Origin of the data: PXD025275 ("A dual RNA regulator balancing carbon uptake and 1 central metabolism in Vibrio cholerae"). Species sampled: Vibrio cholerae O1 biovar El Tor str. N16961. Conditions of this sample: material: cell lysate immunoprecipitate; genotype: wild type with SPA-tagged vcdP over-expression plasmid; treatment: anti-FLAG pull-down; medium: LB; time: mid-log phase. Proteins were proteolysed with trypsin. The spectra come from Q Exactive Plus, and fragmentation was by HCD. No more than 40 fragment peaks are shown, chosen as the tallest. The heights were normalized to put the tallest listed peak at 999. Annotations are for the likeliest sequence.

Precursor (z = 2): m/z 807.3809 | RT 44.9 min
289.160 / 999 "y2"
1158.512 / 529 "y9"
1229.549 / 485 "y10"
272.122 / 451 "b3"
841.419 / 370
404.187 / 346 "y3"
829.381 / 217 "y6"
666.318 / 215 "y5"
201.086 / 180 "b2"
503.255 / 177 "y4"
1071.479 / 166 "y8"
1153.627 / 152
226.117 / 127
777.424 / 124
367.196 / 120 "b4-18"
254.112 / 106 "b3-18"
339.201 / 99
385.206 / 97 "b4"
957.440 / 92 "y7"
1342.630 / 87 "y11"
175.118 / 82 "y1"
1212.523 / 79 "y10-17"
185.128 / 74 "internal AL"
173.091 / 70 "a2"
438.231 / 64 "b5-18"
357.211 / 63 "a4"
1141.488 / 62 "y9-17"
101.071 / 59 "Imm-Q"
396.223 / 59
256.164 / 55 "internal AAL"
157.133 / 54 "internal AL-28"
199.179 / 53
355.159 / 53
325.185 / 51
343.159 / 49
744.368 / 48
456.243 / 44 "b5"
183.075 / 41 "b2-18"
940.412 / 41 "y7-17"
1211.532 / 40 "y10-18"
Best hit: EAALASNQYYVN[Deamidated]NR
Estimated confidence: secure, 98%
Chemical formula: C69H104N20O25 | Error: -0.6 ppm | Explained intensity: 81% | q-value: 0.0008 | Source protein: Small ribosomal subunit protein uS2 (rpsB, Q9KPV2) | Residues: 82-95 | Taxon: Vibrio cholerae | Order not fixed by the main ion series: E1-A2